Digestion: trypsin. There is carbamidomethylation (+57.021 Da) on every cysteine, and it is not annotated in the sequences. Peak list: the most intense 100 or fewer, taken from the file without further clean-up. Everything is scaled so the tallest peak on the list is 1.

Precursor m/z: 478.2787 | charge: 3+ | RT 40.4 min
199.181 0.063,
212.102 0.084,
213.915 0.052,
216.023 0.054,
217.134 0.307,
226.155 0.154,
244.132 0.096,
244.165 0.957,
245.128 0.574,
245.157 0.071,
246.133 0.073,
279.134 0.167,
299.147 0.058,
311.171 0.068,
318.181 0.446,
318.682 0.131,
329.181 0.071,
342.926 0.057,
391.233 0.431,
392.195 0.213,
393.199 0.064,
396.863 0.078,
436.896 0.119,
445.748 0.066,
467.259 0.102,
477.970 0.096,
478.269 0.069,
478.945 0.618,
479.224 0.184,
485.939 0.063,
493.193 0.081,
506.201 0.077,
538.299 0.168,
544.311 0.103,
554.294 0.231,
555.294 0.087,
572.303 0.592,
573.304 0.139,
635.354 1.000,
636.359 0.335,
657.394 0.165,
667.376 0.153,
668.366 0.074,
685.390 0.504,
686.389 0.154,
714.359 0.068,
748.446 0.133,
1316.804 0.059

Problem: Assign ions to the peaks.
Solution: 635.35 -> y5 | 244.17 -> y2 | 572.30 -> b6 | 245.13 -> int(PF) | 685.39 -> b7 | 318.18 -> y5 2+ | 391.23 -> y3 | 636.36 -> y5 isotope | 217.13 -> int(PF-CO) | 554.29 -> b6-H2O | 392.20 -> int(PFF) | 538.30 -> y4 | 657.39 -> a7 | 226.16 -> y2-H2O | 686.39 -> b7 isotope | 667.38 -> b7-H2O | 573.30 -> b6 isotope | 748.45 -> y6 | 318.68 -> y5 2+ isotope | 544.31 -> a6 | 244.13 -> b2 | 555.29 -> b6-H2O isotope | 668.37 -> b7-NH3 | 246.13 -> int(PF) isotope | 329.18 -> int(VGTA) | 393.20 -> int(PFF) isotope

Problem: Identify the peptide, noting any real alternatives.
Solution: DKVGTAILPFFPK, 0.99

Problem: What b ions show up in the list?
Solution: b2, b6 and b7.

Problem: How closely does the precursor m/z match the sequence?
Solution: theoretical_mz=478.2781; error=+1.2 ppm.